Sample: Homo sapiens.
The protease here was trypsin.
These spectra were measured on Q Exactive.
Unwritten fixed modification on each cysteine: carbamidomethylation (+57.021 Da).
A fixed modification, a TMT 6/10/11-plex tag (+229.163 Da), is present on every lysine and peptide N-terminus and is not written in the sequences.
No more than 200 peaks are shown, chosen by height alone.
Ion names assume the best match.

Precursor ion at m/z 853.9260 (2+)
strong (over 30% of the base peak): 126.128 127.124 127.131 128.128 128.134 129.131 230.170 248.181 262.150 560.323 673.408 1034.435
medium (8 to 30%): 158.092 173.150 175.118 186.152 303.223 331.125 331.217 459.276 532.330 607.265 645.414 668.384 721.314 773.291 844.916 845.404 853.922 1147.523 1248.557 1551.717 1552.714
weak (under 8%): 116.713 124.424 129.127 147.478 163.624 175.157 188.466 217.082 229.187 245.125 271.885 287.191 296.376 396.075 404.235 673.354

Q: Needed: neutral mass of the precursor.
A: 1705.837 Da, i.e. (m/z − 1.00728) × 2.

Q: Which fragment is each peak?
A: 175.118 y1 +R, 262.150 y2 +S, 607.265 y5 +SEE, 721.314 y6 +N, 1034.435 y9 +PSE, 1147.523 y10 +L, 1248.557 y11 +T, 331.217 b1 +T, 459.276 b2 +Q, 560.323 b3 +T, 673.408 b4 +L, 158.092 y1-NH3, 245.125 y2-NH3, 303.223 a1, 532.330 a3, 645.414 a4, 844.916 precursor-H2O 2+, 845.404 precursor-NH3 2+, 853.922 precursor 2+, 217.082 SE internal, 331.125 SEN internal, 230.170 cleaved tag, 126.128 tag reporter, 127.124 tag reporter, 127.131 tag reporter, 128.128 tag reporter, 128.134 tag reporter, 129.127 tag reporter, 129.131 tag reporter

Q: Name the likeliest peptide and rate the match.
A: TQTLPSENSEESR (prob. 0.99)

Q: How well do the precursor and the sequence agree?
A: Since the calculated m/z is 853.9234, the error works out to +3.1 ppm.

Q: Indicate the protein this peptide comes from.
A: Ribosomal oxygenase 1 (RIOX1, Q9H6W3), residues 55 to 67.